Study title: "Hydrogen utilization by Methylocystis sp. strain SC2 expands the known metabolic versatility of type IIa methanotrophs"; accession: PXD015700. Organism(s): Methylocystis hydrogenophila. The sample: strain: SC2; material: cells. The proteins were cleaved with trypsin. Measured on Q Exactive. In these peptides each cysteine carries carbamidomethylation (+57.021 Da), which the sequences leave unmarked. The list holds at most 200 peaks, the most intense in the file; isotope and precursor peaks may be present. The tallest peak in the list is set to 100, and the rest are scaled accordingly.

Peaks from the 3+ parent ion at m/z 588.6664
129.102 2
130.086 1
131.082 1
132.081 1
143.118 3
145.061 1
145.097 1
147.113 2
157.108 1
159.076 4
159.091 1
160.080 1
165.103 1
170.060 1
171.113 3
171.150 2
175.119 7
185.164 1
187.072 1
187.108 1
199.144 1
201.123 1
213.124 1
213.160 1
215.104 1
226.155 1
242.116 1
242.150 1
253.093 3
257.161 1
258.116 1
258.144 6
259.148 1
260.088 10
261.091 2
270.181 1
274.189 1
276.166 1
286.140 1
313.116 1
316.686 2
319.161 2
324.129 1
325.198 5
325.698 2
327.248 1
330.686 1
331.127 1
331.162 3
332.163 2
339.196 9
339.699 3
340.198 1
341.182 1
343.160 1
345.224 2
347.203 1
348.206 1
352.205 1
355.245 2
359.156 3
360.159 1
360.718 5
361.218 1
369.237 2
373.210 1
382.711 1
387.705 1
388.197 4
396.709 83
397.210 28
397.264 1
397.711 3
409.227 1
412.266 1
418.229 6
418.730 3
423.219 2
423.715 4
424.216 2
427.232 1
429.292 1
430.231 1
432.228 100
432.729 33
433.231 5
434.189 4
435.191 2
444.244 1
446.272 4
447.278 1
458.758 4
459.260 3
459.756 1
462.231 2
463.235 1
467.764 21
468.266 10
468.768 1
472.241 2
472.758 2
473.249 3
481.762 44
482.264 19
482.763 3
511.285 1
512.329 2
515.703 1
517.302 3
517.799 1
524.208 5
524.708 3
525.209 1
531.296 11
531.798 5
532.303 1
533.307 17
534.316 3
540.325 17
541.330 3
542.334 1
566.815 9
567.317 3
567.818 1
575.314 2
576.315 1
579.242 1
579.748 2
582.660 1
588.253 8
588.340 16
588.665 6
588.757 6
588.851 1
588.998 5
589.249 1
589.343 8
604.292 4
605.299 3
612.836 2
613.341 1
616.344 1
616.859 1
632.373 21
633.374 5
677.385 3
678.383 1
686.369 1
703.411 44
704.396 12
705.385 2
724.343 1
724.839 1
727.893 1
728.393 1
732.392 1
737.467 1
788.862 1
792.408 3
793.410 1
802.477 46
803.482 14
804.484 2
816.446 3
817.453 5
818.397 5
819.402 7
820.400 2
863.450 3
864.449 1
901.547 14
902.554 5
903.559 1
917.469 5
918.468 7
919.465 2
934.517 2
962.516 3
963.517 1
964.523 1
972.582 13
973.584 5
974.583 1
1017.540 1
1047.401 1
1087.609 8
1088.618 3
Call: RVVGQHDAVVAVSTAVR [near certain, 99%]
Mods: none
Molecular formula: C75H130N26O23
Precursor error: -1.6 ppm
Intensity explained: 74%
Cleavages seen: 14 of 16
Protein: Chaperone protein ClpB (clpB, A0ABX6ENM8)
Protein positions: 568-584
Explained peaks:
internal-AV-CO	143.118
y1-H2O	157.108
internal-DA-CO	159.076
internal-DA-CO isotope	160.080
internal-AV	171.113
internal-VV-CO	171.150
y1	175.119
internal-DA	187.072
internal-VS	187.108
internal-VV	199.144
internal-HD	253.093
y2-NH3	257.161
internal-AVS	258.144
internal-AVS isotope	259.148
internal-AVV	270.181
y2	274.189
internal-DAV	286.140
internal-HDA	324.129
a3	327.248
b6-NH3 2+	330.686
b6 2+	339.196
b6 2+ isotope	339.699
b6 2+ 2nd isotope	340.198
y3	345.224
y7 2+	352.205
b3	355.245
b7-H2O 2+	387.705
b7-NH3 2+	388.197
b7 2+	396.709
b7 2+ isotope	397.210
b7 2+ 2nd isotope	397.711
b4	412.266
b8-H2O 2+	423.219
b8-NH3 2+	423.715
b8-NH3 2+ isotope	424.216
b8 2+	432.228
b8 2+ isotope	432.729
b8 2+ 2nd isotope	433.231
y4	446.272
y4 isotope	447.278
b9-H2O 2+	472.758
b9-NH3 2+	473.249
b9 2+	481.762
b9 2+ isotope	482.264
b9 2+ 2nd isotope	482.763
a5	512.329
b10 2+	531.296
b10 2+ isotope	531.798
b10 2+ 2nd isotope	532.303
y5	533.307
b5	540.325
b5 isotope	541.330
b5 2nd isotope	542.334
b11 2+	566.815
b11 2+ isotope	567.317
b11 2+ 2nd isotope	567.818
prec-H2O 3+	582.660
prec 3+	588.665
prec 3+ isotope	588.998
y12 2+	612.836
y12 2+ isotope	613.341
b12 2+	616.344
y6	632.373
y6 isotope	633.374
b6	677.385
b6 isotope	678.383
y7	703.411
y14 2+	705.385
b7	792.408
b7 isotope	793.410
y8	802.477
y8 isotope	803.482
y8 2nd isotope	804.484
b8	863.450
b8 isotope	864.449
y9	901.547
y9 isotope	902.554
y9 2nd isotope	903.559
a9	934.517
b9	962.516
b9 isotope	963.517
b9 2nd isotope	964.523
y10	972.582
y10 isotope	973.584
y10 2nd isotope	974.583
y11	1087.609
y11 isotope	1088.618